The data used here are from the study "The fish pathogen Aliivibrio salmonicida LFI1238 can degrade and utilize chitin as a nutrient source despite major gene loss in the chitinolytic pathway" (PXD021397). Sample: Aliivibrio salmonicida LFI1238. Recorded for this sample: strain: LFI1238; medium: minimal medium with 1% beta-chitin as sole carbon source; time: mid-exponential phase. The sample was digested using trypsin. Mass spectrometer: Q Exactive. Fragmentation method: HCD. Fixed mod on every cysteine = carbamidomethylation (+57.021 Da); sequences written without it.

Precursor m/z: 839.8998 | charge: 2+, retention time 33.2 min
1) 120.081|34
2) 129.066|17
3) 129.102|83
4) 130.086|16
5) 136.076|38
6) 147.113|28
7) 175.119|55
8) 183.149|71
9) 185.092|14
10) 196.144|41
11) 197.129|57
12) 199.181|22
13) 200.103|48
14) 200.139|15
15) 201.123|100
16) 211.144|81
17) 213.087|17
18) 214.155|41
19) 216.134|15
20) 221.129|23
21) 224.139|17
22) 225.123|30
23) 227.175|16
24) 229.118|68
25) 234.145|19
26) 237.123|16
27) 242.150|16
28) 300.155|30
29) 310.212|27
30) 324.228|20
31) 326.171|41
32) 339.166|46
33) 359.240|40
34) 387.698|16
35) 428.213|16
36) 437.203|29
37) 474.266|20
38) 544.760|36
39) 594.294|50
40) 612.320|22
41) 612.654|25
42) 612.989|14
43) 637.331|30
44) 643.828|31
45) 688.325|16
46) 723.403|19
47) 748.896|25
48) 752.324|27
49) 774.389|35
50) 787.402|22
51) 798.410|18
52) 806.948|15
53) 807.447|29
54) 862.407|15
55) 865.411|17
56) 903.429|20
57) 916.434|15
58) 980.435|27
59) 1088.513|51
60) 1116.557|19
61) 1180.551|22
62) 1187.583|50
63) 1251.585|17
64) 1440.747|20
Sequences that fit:
- DIAQASLDLGM[+15.9949]NEASK (99%)
Theoretical neutral mass: 1677.7880 Da
Bond coverage: 9 of 15
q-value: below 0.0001
Protein match: Fatty acid oxidation complex subunit alpha (fadB, B6EGU2)
Protein's organism: Aliivibrio salmonicida
Order not shown by the fragments: D1-I2, S6-L7, G10-A14
Fragment annotation:
1) 120.081|34 [n/a]
2) 129.066|17 [n/a]
3) 129.102|83 [y1-H2O]
4) 130.086|16 [y1-NH3]
5) 136.076|38 [n/a]
6) 147.113|28 [y1]
7) 175.119|55 [n/a]
8) 183.149|71 [n/a]
9) 185.092|14 [n/a]
10) 196.144|41 [n/a]
11) 197.129|57 [n/a]
12) 199.181|22 [n/a]
13) 200.103|48 [n/a]
14) 200.139|15 [n/a]
15) 201.123|100 [a2]
16) 211.144|81 [n/a]
17) 213.087|17 [n/a]
18) 214.155|41 [n/a]
19) 216.134|15 [y2-H2O]
20) 221.129|23 [n/a]
21) 224.139|17 [n/a]
22) 225.123|30 [n/a]
23) 227.175|16 [n/a]
24) 229.118|68 [b2]
25) 234.145|19 [y2]
26) 237.123|16 [n/a]
27) 242.150|16 [n/a]
28) 300.155|30 [b3]
29) 310.212|27 [n/a]
30) 324.228|20 [n/a]
31) 326.171|41 [n/a]
32) 339.166|46 [n/a]
33) 359.240|40 [n/a]
34) 387.698|16 [n/a]
35) 428.213|16 [b4]
36) 437.203|29 [n/a]
37) 474.266|20 [n/a]
38) 544.760|36 [n/a]
39) 594.294|50 [n/a]
40) 612.320|22 [n/a]
41) 612.654|25 [n/a]
42) 612.989|14 [n/a]
43) 637.331|30 [n/a]
44) 643.828|31 [n/a]
45) 688.325|16 [y7-CH4SO]
46) 723.403|19 [n/a]
47) 748.896|25 [n/a]
48) 752.324|27 [y7]
49) 774.389|35 [n/a]
50) 787.402|22 [n/a]
51) 798.410|18 [n/a]
52) 806.948|15 [n/a]
53) 807.447|29 [n/a]
54) 862.407|15 [n/a]
55) 865.411|17 [y8]
56) 903.429|20 [n/a]
57) 916.434|15 [y9-CH4SO]
58) 980.435|27 [y9]
59) 1088.513|51 [n/a]
60) 1116.557|19 [y11-CH4SO]
61) 1180.551|22 [y11]
62) 1187.583|50 [y12-CH4SO]
63) 1251.585|17 [y12]
64) 1440.747|20 [n/a]